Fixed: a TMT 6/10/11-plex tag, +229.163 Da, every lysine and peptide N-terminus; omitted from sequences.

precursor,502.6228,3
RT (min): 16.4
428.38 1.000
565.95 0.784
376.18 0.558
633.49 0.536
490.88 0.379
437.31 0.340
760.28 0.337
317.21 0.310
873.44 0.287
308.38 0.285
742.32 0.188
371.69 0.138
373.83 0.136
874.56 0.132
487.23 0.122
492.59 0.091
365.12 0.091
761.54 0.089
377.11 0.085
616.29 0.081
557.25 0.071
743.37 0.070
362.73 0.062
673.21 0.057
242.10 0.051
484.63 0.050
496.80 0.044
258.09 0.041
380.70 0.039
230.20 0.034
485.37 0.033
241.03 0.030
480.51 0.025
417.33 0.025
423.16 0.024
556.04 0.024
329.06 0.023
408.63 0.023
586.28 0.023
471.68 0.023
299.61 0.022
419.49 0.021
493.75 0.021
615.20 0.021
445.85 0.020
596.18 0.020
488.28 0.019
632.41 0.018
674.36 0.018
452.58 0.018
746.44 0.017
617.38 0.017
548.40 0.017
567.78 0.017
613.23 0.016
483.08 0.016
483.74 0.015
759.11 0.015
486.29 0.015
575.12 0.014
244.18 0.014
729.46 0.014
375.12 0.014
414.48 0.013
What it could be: {"LENSSLQEK": "98%"}
Elemental formula: C59[13C]8H114N14[15N]2O22; Protein match: Hyaluronan mediated motility receptor (HMMR, O75330); Taxon: Homo sapiens; Precursor neutral mass: 1504.847 Da
Identified fragments: b6-H2O^2 = 428.38, b8^2 = 565.95, y1 = 376.18, y3 = 633.49, b6^2 = 437.31, b5 = 760.28, y3^2 = 317.21, b6 = 873.44, b5-H2O = 742.32, b5-H2O^2 = 371.69, y4^2 = 373.83, b6 isotope = 874.56, y2-H2O = 487.23, y4-NH3^2 or y4-H2O^2 = 365.12, y1 isotope = 377.11, y3-NH3 = 616.29, b5-H2O isotope = 743.37, b4 = 673.21, b5^2 = 380.70, y5^2 = 417.33, b3 = 586.28, y3-H2O = 615.20, y2-H2O isotope = 488.28, b4 isotope = 674.36, y3-NH3 isotope = 617.38

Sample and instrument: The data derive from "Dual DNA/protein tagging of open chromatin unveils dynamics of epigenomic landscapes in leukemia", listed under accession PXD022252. The analysed material came from Homo sapiens. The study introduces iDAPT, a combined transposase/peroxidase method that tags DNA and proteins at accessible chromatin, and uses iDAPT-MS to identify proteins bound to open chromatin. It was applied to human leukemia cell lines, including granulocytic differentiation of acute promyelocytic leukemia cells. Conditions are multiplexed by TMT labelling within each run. Recorded for this sample: material: nuclear lysate; extract: streptavidin enrichment of biotin-tagged chromatin proteins. The proteins had been digested by trypsin. Setup: LTQ Orbitrap, CID. The fragment scans are low resolution (about ±0.5 m/z).